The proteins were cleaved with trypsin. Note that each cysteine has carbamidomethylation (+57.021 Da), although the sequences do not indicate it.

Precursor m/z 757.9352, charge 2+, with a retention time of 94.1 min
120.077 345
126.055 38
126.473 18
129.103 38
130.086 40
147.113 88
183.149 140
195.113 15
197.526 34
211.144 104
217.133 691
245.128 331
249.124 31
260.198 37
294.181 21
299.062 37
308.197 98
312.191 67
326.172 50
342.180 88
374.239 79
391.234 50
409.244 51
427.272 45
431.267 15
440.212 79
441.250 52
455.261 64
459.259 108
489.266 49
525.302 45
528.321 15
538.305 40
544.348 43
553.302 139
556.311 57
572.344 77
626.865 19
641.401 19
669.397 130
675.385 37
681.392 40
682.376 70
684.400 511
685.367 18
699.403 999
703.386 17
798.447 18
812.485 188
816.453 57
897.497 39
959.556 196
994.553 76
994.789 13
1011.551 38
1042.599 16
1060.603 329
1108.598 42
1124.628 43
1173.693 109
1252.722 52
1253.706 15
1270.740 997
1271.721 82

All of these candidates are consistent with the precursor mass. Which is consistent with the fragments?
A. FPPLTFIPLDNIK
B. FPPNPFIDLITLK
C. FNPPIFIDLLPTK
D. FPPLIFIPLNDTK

Answer: A (FPPLTFIPLDNIK). Tally of matched b and y ions: 16 for A, 7 for B, 2 for C and 8 for D.

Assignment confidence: 99%
Peaks accounted for:
  129.103 y1-H2O
  130.086 y1-NH3
  147.113 y1
  183.149 int PL-CO
  195.113 int PP
  211.144 int PL
  217.133 a2
  245.128 b2
  249.124 int TF
  260.198 y2
  294.181 int PLT-H2O
  308.197 int PPL
  312.191 int PLT
  326.172 int PLD
  342.180 b3
  374.239 y3
  409.244 int PPLT
  427.272 a4
  440.212 int PLDN
  455.261 b4
  459.259 int PLTF
  489.266 y4
  528.321 a5
  538.305 b5-H2O
  553.302 int PLDNI
  556.311 b5
  572.344 int PLTFI
  626.865 y11-H2O++
  669.397 int PPLTFI
  675.385 a6
  681.392 y6-H2O
  682.376 y6-NH3
  684.400 y12++
  685.367 b6-H2O
  699.403 y6
  703.386 b6
  798.447 b7-H2O
  812.485 y7
  959.556 y8
  1042.599 y9-H2O
  1060.603 y9
  1173.693 y10
  1252.722 y11-H2O
  1253.706 y11-NH3
  1270.740 y11